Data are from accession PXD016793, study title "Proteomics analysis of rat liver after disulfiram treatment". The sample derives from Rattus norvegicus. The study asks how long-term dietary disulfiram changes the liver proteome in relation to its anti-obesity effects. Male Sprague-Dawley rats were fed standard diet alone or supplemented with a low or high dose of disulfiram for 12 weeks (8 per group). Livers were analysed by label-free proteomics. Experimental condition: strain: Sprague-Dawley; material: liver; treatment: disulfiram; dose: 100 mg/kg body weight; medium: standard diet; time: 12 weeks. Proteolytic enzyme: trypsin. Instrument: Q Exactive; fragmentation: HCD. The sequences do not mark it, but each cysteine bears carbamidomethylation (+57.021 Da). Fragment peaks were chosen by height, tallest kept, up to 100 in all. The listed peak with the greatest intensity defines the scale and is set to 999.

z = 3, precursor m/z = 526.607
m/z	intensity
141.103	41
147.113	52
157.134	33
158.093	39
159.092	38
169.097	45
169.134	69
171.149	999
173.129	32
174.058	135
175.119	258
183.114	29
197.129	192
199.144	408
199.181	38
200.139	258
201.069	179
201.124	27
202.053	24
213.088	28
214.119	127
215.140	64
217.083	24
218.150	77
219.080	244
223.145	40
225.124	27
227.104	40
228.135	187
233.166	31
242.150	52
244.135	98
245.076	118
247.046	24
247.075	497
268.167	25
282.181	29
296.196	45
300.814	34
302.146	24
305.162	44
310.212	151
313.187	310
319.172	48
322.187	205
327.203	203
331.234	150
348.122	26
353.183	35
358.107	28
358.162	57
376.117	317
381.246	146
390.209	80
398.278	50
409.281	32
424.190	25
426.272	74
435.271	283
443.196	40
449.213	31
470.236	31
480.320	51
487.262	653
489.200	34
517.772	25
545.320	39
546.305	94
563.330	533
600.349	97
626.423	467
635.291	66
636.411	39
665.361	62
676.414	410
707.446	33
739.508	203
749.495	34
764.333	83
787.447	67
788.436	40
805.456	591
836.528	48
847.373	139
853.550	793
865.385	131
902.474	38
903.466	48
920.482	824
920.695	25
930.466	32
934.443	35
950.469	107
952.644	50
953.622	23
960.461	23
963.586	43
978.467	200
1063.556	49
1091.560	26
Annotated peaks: 175.12 -> y1 +R, 319.17 -> y3 +SG, 390.21 -> y4 +A, 487.26 -> y5 +P, 244.14 -> y5^2, 600.35 -> y6 +L, 449.21 -> b3 +REY, 635.29 -> b4 +W, 764.33 -> b5 +E, 865.39 -> b6 +T, 978.47 -> b7 +L, 1091.56 -> b8 +L, 158.09 -> y1-17, 302.15 -> y3-17, 470.24 -> y5-17, 847.37 -> b6-18, 424.19 -> b6-18^2, 960.46 -> b7-18, 950.47 -> a7, 1063.56 -> a8, 159.09 -> imm(W)
ID: REYWETLLPASGR - secure
Formula: C71H108N20O21 | Explained intensity: 17% | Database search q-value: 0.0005 | Taxon: Rattus norvegicus